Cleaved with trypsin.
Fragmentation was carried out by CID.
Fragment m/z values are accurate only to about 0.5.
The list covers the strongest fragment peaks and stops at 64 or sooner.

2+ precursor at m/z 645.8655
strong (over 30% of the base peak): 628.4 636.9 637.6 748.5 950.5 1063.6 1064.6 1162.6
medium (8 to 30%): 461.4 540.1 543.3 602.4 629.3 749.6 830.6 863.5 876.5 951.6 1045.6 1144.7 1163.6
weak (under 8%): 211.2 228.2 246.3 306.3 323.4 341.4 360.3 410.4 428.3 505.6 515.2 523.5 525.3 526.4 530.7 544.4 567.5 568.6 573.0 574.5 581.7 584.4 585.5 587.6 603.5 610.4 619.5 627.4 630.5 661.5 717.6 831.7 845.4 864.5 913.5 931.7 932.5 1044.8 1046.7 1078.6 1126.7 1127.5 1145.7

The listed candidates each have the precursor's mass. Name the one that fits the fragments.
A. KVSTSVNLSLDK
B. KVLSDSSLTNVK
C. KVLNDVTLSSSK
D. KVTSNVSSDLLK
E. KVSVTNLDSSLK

Answer: B
Matches among the b and y ions: 8 for A, 23 for B, 8 for C, 8 for D and 8 for E.

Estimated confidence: confident, 99%
Ion assignments: y2 +VK at 246.3; y3 +N at 360.3; y4 +T at 461.4; y5 +L at 574.5; y6 +S at 661.5; y7 +S at 748.5; y8 +D at 863.5; y9 +S at 950.5; y10 +L at 1063.6; y11 +V at 1162.6; b3 +KVL at 341.4; b4 +S at 428.3; b5 +D at 543.3; b7 +SS at 717.6; b8 +L at 830.6; b9 +T at 931.7; b10 +N at 1045.6; b11 +V at 1144.7; y8-H2O at 845.4; b2-NH3 at 211.2; b3-H2O at 323.4; b4-H2O at 410.4; b5-H2O at 525.3; b9-H2O at 913.5; b11-H2O at 1126.7; a6 at 602.4; precursor-H2O++ at 636.9; b5 isotope at 544.4; y7 isotope at 749.6; b8 isotope at 831.7; y8 isotope at 864.5; y9 isotope at 951.6; b10 isotope at 1046.7; y10 isotope at 1064.6; b11-H2O isotope at 1127.5; y11 isotope at 1163.6